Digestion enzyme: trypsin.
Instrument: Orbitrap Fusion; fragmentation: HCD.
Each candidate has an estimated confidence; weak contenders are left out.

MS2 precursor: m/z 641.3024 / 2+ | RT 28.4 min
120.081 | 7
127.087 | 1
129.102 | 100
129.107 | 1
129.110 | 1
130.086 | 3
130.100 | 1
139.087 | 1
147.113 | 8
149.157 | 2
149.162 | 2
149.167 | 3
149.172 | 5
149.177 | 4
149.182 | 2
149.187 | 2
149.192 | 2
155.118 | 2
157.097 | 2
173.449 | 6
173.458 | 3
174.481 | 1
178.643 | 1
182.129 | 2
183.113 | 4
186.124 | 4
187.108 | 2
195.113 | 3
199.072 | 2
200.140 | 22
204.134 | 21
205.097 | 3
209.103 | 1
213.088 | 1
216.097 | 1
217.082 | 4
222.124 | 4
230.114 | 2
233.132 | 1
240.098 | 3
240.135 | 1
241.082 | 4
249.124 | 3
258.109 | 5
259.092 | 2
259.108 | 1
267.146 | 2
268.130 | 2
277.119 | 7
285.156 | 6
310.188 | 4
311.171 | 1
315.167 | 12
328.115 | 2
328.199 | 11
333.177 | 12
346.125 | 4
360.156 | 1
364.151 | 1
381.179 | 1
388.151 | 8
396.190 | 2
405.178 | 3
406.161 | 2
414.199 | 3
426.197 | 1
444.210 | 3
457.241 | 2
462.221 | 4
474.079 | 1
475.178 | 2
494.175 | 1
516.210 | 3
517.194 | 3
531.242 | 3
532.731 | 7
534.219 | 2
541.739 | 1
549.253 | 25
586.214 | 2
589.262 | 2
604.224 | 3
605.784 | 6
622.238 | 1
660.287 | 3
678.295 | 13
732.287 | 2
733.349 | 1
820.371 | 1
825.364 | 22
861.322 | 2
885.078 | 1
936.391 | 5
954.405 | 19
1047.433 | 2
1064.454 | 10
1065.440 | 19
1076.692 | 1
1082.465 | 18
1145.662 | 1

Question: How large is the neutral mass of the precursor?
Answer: The calculation (m/z − 1.00728) × 2 returns 1280.590 Da.

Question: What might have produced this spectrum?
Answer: AKQEFESEEGK
Probability: 99%

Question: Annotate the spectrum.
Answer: 147.11 y1+, 204.13 y2+, 333.18 y3+, 462.22 y4+, 549.25 y5+, 678.30 y6+, 825.36 y7+, 954.41 y8+, 1082.47 y9+, 541.74 y9++, 605.78 y10++, 200.14 b2+, 328.20 b3+, 457.24 b4+, 733.35 b6+, 129.10 y1-H2O+, 130.09 y1-NH3+, 186.12 y2-H2O+, 187.11 y2-NH3+, 315.17 y3-H2O+, 444.21 y4-H2O+, 531.24 y5-H2O+, 660.29 y6-H2O+, 936.39 y8-H2O+, 1064.45 y9-H2O+, 1065.44 y9-NH3+, 532.73 y9-H2O++, 182.13 b2-H2O+, 183.11 b2-NH3+, 310.19 b3-H2O+, 311.17 b3-NH3+, 199.07 int ES-H2O, 217.08 int ES, 230.11 int QE-CO, 240.10 int QE-H2O, 241.08 int EE-H2O, 249.12 int EF-CO, 258.11 int QE, 259.09 int EE, 259.11 int EF-H2O, 277.12 int EF, 328.12 int ESE-H2O, 346.13 int ESE, 364.15 int FES, 388.15 int EFE-H2O, 405.18 int QEF, 406.16 int EFE, 534.22 int QEFE, 120.08 imm(F)